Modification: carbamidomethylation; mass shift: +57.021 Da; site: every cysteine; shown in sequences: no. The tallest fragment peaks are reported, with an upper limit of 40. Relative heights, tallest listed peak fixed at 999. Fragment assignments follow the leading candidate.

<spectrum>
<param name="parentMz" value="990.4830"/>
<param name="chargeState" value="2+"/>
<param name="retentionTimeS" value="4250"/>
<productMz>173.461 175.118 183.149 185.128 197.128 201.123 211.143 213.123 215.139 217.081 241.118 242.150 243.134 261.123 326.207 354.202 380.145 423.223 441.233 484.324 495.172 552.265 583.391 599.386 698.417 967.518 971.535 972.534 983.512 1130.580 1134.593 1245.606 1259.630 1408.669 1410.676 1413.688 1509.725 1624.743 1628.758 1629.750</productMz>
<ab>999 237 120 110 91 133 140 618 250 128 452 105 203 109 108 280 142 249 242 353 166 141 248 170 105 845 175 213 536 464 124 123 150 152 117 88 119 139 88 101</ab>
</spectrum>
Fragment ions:
175.118,y1
201.123,a2
484.324,y4
583.391,y5
698.417,y6
967.518,y9
1130.580,y10
1245.606,y11
1408.669,y12
Best match: DLLTEYDYPGDDVPVIR
How sure: confident
Modified residues: none; Formula: C89H134N20O31; Calculated mass: 1978.9524 Da; Share of listed intensity explained: 29%; Precursor neutral mass: 1978.951 Da; Residues whose order the peaks leave open: D1-E5, P9-D11, P14-I16

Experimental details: The peptides result from digestion with trypsin. Fragment spectra were generated by HCD and measured on Orbitrap Fusion.